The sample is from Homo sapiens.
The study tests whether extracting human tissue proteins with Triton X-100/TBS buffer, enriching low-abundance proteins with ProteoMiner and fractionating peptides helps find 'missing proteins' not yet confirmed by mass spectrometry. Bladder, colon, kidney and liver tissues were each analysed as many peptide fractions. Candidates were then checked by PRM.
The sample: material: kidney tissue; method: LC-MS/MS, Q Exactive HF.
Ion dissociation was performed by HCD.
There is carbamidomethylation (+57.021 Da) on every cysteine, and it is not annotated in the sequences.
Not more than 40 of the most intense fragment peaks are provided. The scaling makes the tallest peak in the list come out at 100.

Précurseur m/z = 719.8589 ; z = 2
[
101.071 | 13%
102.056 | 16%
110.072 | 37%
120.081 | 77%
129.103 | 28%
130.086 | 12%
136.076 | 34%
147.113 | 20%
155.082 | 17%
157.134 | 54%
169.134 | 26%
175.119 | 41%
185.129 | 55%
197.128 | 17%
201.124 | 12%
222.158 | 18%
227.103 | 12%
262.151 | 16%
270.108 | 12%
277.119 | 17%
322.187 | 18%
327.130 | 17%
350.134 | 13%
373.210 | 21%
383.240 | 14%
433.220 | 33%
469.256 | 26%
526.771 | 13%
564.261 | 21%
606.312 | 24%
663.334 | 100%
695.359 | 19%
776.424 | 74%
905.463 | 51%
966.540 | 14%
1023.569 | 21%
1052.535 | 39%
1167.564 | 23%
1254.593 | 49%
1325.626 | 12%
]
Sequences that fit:
1. LASDFEIGHFFR: almost certain
Elemental formula: C68H95N17O18; Calculated mass: 1437.7041 Da; Error: -0.6 ppm; Explained intensity: 65%; Protein: Nucleosome assembly protein 1-like 4 (NAP1L4, Q99733); Neutral mass: 1437.703 Da
Assigned peaks: {"imm E": 102.056, "imm H": 110.072, "imm F": 120.081, "a2": 157.134, "y1": 175.119, "b2": 185.129, "FE internal": 277.119, "y2": 322.187, "SDF internal": 350.134, "y3": 469.256, "y8++": 526.771, "y4": 606.312, "y5": 663.334, "y6": 776.424, "y7": 905.463, "y8": 1052.535, "y9": 1167.564, "y10": 1254.593, "y11": 1325.626}